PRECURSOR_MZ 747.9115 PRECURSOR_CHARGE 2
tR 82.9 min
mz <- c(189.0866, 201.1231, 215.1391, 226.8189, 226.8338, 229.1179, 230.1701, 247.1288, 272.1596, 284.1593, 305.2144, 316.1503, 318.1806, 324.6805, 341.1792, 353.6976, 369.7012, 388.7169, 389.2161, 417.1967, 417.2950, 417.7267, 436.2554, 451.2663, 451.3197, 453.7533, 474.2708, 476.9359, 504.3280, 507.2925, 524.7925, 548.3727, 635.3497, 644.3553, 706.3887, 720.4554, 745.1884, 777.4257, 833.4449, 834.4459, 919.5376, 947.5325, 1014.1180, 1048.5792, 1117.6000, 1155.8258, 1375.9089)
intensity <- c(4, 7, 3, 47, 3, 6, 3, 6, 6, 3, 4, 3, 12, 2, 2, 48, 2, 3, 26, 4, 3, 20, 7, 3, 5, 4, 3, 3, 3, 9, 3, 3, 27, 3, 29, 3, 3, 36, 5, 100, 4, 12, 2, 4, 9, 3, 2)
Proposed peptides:
#1 [TMTpro]-MAQAAGITSIDL, probability 99%
Elemental formula: C58[13C]7H112N14[15N]2O21S
Backbone bonds with an ion: 9 of 11
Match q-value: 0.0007
Protein match: Putative TPR domain protein (Bd0123, Q6MRG2)
Organism: Bdellovibrio bacteriovorus
Neutral mass: 1493.808 Da
Marked peaks: 247.1288 [y2] | 436.2554 [b1] | 507.2925 [b2] | 635.3497 [b3] | 706.3887 [b4] | 777.4257 [b5] | 834.4459 [b6] | 947.5325 [b7] | 1048.5792 [b8] | 229.1179 [y2-H2O] | 1117.6000 [b9-H2O] | 919.5376 [a7] | 189.0866 [int TS] | 201.1231 [int SI] | 215.1391 [int IT] | 272.1596 [int GIT] | 316.1503 [int SID] | 417.1967 [int TSID] | 305.2144 [intact tag]

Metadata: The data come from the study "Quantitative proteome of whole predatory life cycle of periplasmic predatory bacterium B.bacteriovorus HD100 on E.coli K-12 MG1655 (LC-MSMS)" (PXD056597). Species of origin: Bdellovibrio bacteriovorus HD100. Sample conditions: strain: HD100 and K-12 MG1655; material: cell pellet; genotype: wild type; medium: Ca/HEPES buffer. The proteins were cleaved with trypsin. MS used: Orbitrap Fusion Lumos.